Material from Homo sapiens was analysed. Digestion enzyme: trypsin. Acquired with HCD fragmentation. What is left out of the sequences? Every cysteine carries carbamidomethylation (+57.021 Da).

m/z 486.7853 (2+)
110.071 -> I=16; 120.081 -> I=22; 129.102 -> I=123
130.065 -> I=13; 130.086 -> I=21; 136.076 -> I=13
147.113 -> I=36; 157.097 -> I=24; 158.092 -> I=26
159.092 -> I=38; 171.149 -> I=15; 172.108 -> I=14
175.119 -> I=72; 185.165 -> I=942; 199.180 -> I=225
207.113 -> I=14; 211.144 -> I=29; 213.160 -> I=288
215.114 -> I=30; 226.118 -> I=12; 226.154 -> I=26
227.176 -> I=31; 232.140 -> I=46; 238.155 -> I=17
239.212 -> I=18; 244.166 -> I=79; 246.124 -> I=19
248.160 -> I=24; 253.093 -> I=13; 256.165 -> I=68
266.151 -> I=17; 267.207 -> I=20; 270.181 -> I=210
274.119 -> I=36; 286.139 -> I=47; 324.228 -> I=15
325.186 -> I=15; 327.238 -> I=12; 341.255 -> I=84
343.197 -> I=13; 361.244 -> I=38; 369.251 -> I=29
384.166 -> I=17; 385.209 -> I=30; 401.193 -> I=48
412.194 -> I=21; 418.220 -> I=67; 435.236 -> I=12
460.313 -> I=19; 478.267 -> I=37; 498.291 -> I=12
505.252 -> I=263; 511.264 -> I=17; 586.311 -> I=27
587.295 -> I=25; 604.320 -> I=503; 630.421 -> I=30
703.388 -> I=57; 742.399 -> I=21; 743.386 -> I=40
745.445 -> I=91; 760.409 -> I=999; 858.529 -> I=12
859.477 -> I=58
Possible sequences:
  LVGVVSWGR, 99%
Molecular formula: C45H73N13O11 | Bond coverage: 8 of 8 | From protein: Transmembrane protease serine 5 (TMPRSS5, Q9H3S3) | Stretches of unproven order: none
Fragment annotation: [(129.102, "int(VG-CO)"), (157.097, "int(VG)"), (158.092, "y1-NH3"), (159.092, "Imm-W"), (175.119, "y1"), (185.165, "a2"), (213.160, "b2"), (215.114, "y2-NH3"), (232.140, "y2"), (246.124, "int(SW-CO)"), (256.165, "int(VGV)"), (270.181, "b3"), (274.119, "int(SW)"), (341.255, "a4"), (343.197, "int(GVVS)"), (369.251, "b4"), (401.193, "y3-NH3"), (418.220, "y3"), (478.267, "p-NH3^2+"), (505.252, "y4"), (586.311, "y5-H2O"), (587.295, "y5-NH3"), (604.320, "y5"), (703.388, "y6"), (742.399, "y7-H2O"), (743.386, "y7-NH3"), (760.409, "y7"), (859.477, "y8")]